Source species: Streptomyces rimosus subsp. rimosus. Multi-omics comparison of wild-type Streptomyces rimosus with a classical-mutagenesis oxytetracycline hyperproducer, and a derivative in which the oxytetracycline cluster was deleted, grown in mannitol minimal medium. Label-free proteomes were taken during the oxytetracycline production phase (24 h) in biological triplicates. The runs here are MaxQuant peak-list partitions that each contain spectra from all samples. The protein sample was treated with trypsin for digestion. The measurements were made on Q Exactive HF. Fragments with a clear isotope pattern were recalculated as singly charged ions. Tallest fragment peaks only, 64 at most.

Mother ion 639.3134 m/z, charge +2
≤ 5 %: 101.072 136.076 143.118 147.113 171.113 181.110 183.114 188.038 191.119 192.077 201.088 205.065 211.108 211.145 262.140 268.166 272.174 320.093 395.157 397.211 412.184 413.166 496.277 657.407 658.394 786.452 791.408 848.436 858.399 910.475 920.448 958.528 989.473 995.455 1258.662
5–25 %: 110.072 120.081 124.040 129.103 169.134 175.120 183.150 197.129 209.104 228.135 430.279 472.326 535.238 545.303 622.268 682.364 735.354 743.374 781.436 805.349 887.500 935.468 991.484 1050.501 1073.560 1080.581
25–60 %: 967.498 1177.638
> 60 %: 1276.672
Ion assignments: 129.10 y1-H2O, 147.11 y1, 211.11 b2-NH3, 228.14 b2, 262.14 y2, 412.18 b4-H2O, 413.17 b4-NH3, 535.24 y5, 622.27 y6, 735.35 y7, 848.44 y8, 935.47 y9, 1050.50 y10
ID: LNDSILSGTDDK (confidence 90%)
Modifications: none; Chemical formula: C52H88N14O23; Calculated monoisotopic mass: 1276.6147 Da; Mass error: -1.9 ppm; Cleavages seen: 8 of 11; Protein match: Penicillin-binding protein A (pbpA3, A0ABY3Z368); Protein positions: 104-115; Organism: Streptomyces rimosus